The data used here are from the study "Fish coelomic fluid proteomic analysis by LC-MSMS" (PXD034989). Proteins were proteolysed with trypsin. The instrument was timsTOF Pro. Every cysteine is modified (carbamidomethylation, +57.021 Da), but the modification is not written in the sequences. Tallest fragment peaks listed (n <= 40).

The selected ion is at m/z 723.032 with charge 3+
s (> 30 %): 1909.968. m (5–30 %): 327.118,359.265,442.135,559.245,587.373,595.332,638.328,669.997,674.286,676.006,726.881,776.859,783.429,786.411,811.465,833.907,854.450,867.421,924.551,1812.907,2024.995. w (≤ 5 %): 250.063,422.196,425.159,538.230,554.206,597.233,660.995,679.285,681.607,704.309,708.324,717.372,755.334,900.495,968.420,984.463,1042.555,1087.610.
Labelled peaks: 359.265: y3 +IVK; 587.373: y5 +ID; 811.465: y7 +SH; 924.551: y8 +L; 1087.610: y9 +Y; 726.881: y12²⁺ +TYT; 783.429: y13²⁺ +L; 1812.907: y15 +SC; 1909.968: y16 +P; 2024.995: y17 +D; 538.230: internal-CLTY
Call: AADPSCLTYTYLSHIDIVK, 99%
Chemical formula: C97H151N23O31S
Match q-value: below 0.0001
From protein: ferroxidase (f5, A0A1S3NXF1)
Location: 199-217
Observed mass: 2166.074 Da
Stretches of unproven order: S5-C6, T8-T10, S13-H14, I15-D16, I17-K19